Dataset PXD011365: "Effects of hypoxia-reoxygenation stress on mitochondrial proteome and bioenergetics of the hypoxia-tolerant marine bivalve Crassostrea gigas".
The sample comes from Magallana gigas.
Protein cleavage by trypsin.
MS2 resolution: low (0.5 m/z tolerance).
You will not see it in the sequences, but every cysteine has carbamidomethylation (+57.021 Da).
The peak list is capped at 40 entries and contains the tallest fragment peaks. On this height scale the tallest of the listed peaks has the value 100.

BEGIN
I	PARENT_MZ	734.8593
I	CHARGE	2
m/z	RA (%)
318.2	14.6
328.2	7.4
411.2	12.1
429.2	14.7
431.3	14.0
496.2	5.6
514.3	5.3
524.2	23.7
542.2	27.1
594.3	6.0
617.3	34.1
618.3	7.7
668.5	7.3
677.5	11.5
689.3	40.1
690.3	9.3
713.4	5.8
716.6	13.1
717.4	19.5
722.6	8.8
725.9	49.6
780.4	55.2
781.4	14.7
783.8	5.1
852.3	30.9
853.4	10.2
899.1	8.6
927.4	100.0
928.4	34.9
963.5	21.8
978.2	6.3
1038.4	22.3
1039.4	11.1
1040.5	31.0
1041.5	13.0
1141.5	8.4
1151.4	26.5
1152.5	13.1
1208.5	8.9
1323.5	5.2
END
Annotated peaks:
ion	m/z
y_3 +GNK	318.2
y_4 +I	431.3
y_5 +W	617.3
y_6 +Y	780.4
y_7 +F	927.4
y_8 +L	1040.5
y_9 +T	1141.5
y_11^2+ +PD	677.5
b_3 +DPD	328.2
b_4 +T	429.2
b_5 +L	542.2
b_6 +F	689.3
b_7 +Y	852.3
b_8 +W	1038.4
b_9 +I	1151.4
b_10 +G	1208.5
y_11-H2O^2+	668.5
b_4-H2O	411.2
b_5-H2O	524.2
a_5	514.3
precursor-H2O^2+	725.9
y_5 13C	618.3
b_6 13C	690.3
y_6 13C	781.4
b_7 13C	853.4
y_7 13C	928.4
b_8 13C	1039.4
y_8 13C	1041.5
b_9 13C	1152.5
ID: DPDTLFYWIGNK [99%]
Modified residues: none | Monoisotopic mass: 1467.7034 Da | Explained intensity: 86% | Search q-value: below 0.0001 | Observed mass: 1467.704 Da | Order taken from the database: P2-D3, N11-K12